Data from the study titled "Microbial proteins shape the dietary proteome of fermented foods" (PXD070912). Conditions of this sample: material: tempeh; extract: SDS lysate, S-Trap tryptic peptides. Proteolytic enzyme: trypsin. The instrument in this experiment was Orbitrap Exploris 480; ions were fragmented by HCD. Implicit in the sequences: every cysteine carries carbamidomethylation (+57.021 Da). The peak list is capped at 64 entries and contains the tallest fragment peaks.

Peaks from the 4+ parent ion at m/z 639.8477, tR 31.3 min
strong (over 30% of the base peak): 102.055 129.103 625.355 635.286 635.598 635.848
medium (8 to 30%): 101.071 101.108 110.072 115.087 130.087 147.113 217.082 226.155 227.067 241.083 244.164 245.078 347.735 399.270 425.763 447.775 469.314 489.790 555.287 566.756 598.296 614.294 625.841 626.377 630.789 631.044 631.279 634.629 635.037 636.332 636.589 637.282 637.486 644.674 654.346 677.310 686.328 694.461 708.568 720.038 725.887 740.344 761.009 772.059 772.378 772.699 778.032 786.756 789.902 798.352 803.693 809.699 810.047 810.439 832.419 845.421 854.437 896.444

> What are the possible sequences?
KAAKPEPKQEAEPEEEAPKPKPK
How sure: confident, 99%

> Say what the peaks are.
imm Q 101.071 | a1 101.108 | imm E 102.055 | y1-H2O 129.103 | y1-NH3 130.087 | y1 147.113 | y2-H2O 226.155 | y2 244.164 | y6^2+ 347.735 | b4 399.270 | b8^2+ 425.763 | y8^2+ 447.775 | y4 469.314 | b9^2+ 489.790 | b6 625.355 | parent-NH3^4+ 635.598 | parent-NH3^4+ M+1 635.848 | y17^3+ 644.674 | b12^2+ 654.346 | y6 694.461 | y19^3+ 720.038 | y14^2+ 789.902 | y15-NH3^2+ 845.421 | b16^2+ 896.444

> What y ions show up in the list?
y1, y2, y4, y6, y8, y14, y17 and y19.

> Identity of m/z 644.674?
That peak, m/z 644.674, is y17^3+: the last 17 residues (PKQEAEPEEEAPKPKPK), charge 3+.

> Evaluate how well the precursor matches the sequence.
Using the theoretical m/z of 639.8472, one obtains an error of +0.9 ppm.